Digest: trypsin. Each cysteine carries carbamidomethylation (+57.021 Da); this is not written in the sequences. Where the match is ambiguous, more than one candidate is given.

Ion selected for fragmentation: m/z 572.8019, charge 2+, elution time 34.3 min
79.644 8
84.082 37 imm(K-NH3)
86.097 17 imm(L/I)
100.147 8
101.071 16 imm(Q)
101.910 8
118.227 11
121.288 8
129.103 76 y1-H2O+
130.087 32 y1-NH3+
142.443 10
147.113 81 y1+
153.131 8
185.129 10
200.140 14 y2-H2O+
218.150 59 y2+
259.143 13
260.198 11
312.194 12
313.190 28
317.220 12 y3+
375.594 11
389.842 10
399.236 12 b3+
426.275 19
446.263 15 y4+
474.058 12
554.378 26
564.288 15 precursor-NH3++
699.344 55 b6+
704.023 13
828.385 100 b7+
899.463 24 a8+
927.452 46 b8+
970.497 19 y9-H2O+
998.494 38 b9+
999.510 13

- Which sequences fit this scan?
    RIEQGDEVAK, confident, 99%

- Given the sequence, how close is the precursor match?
  +0.7 ppm, based on a calculated m/z of 572.8015.

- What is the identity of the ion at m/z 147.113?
  Ion: y1+. m/z: 147.113. Corresponds to the last residue (K), charge 1+.

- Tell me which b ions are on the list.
  b3, b6, b7, b8 and b9.